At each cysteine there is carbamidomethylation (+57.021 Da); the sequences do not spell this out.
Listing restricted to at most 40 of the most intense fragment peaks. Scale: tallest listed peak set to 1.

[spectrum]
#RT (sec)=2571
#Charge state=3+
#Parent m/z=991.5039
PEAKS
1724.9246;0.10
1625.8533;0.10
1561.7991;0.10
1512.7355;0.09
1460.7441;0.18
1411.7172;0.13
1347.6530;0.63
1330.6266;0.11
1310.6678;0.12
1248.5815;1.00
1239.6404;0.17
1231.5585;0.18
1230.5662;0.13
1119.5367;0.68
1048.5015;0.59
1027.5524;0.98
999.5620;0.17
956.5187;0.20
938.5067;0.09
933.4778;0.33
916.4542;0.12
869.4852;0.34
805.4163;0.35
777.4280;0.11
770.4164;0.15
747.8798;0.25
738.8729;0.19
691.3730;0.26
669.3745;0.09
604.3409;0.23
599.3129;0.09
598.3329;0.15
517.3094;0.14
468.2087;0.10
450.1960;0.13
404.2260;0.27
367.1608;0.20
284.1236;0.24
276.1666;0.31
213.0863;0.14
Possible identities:
  VRQVDATVSAPDATTLVEADQNSSLQTR [almost certain]
Modifications: none
Calculated mass: 2971.4847 Da
Precursor error: +1.7 ppm
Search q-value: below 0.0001
Source protein: Polyketide cyclase (FRAAL0496, Q0RTD0)
Location: 59-86
Measured neutral mass: 2971.490 Da
Residues whose order the peaks leave open: V1-D5, P11-D12, T27-R28
Fragment annotation: y11 (1248.5815), b10 (1027.5524), y10 (1119.5367), y12 (1347.6530), y9 (1048.5015), y7 (805.4163), b8 (869.4852), y8 (933.4778), y2 (276.1666), y3 (404.2260), y6 (691.3730), b15-H2O++ (747.8798), internal APD (284.1236), y5 (604.3409), b9 (956.5187), y13 (1460.7441), y11-NH3 (1231.5585), a10 (999.5620), b12 (1239.6404), b7 (770.4164), b5 (598.3329), internal PD (213.0863), y4 (517.3094), y11-H2O (1230.5662), b14 (1411.7172), y8-NH3 (916.4542), b13 (1310.6678), y12-NH3 (1330.6266), b17 (1724.9246), y14 (1561.7991), b16 (1625.8533), b9-H2O (938.5067), b6 (669.3745)

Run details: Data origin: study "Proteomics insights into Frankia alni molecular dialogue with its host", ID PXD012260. In terms of species, the sample is from Frankia alni ACN14a. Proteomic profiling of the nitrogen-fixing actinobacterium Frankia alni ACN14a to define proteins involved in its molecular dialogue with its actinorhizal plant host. The sample: strain: ACN14a. Protease used: trypsin. Which instrument? Q Exactive.